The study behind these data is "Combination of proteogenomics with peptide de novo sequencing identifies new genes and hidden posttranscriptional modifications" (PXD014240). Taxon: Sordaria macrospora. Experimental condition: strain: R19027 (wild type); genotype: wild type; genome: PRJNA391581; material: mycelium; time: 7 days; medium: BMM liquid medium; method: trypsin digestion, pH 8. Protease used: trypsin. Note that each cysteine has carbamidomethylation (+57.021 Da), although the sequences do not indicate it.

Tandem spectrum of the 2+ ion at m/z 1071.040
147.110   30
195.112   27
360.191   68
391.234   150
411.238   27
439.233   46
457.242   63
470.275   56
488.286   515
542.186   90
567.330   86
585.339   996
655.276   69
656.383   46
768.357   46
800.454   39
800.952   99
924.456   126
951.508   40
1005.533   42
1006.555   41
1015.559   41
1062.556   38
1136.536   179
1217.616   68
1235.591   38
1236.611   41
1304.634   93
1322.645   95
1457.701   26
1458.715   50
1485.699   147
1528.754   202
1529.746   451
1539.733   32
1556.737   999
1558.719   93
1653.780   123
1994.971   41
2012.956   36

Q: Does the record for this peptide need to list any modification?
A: Yes, this peptide carries cyclisation to pyroglutamate on the N-terminus.

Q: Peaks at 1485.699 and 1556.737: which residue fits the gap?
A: Gap of 71.038 observed, consistent with residue mass 71.037 for alanine (A).

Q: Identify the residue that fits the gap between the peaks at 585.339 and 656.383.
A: The residue mass of alanine (A) is 71.037, which matches the gap of 71.044.

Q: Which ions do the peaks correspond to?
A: y1 +K 147.110, y3 +PF 391.234, y4 +P 488.286, y5 +P 585.339, y6 +A 656.383, y9 +VSY 1005.533, y11 +PD 1217.616, y14 2+ +LIR 800.454, b4 542.186, b5 +L 655.276, b6 +I 768.357, b7 +R 924.456, b9 +PD 1136.536, b10 +V 1235.591, b11 +S 1322.645, b12 +Y 1485.699, b13 +A 1556.737, b14 +P 1653.780, b17 +PPF 1994.971, y4-H2O 470.275, b11-H2O 1304.634, b13-NH3 1539.733, a12 1457.701, int(PP) 195.112, int(PPPF) 439.233

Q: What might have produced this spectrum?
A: (pyro)-QEWDLIRPDVSYAPPPFK
Confidence: secure, 99%
Not ruled out: none